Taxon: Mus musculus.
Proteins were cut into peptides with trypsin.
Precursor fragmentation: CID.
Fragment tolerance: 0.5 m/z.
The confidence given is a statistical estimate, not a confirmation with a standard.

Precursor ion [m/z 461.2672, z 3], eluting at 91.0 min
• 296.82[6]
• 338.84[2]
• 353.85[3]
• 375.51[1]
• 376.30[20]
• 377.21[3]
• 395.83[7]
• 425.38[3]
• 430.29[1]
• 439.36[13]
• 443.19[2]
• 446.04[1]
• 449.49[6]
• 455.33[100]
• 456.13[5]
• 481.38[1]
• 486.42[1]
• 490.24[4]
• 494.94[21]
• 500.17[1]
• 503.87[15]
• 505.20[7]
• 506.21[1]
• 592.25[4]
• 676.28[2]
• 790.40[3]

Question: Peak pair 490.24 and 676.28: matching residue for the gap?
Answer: The observed gap, 186.04, agrees with the residue mass of tryptophan (W), 186.08.

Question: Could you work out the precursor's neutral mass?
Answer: With 1.00728 as the proton mass, (m/z − 1.00728) × 3 = 1380.780 Da.

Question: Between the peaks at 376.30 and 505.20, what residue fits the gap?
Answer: Subtraction gives 128.90, which matches the residue mass of glutamate (E) (129.04).

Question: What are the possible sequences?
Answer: [TMT6plex]-FIWNSEK[TMT6plex] - secure

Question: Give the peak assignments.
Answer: 296.82 [y3²⁺], 353.85 [y4²⁺], 376.30 [y1], 377.21 [b1], 395.83 [b4²⁺], 439.36 [b5²⁺], 455.33 [precursor-H2O³⁺], 490.24 [b2], 494.94 [b6-H2O²⁺ or y6-NH3²⁺], 503.87 [b6²⁺], 505.20 [y2], 506.21 [y2 isotope], 592.25 [y3], 676.28 [b3], 790.40 [b4]